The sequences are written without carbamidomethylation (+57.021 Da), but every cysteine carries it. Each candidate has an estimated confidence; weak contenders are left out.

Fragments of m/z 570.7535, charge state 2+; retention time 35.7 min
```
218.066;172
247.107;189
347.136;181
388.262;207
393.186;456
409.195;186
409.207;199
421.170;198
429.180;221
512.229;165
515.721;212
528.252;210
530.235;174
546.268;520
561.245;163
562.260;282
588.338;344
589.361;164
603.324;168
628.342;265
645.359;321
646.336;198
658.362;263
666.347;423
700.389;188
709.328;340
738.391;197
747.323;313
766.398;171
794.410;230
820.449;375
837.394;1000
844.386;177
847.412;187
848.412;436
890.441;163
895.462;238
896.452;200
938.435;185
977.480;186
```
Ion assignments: 409.207 y3; 546.268 y4; 709.328 y5; 837.394 y7; 938.435 y8; 528.252 y4-H2O
Peptide candidates:
#1 DSTGAYHFDK, very strong, 99%
Elemental formula: C50H69N13O18; Mass error: +3.6 ppm; Explained intensity: 23%; Cleavages seen: 5 of 9; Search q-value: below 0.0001; Organism: Schizosaccharomyces pombe; Measured neutral mass: 1139.492 Da; Order taken from the database: D1-S2, G4-A5, F8-K10

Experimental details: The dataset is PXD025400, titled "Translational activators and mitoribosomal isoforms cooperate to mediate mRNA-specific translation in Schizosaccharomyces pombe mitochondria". Organism: Schizosaccharomyces pombe 927. The sample: material: mitochondria; extract: anti-cMyc immunoprecipitate. The proteins had been digested by trypsin. MS instrument: timsTOF Pro.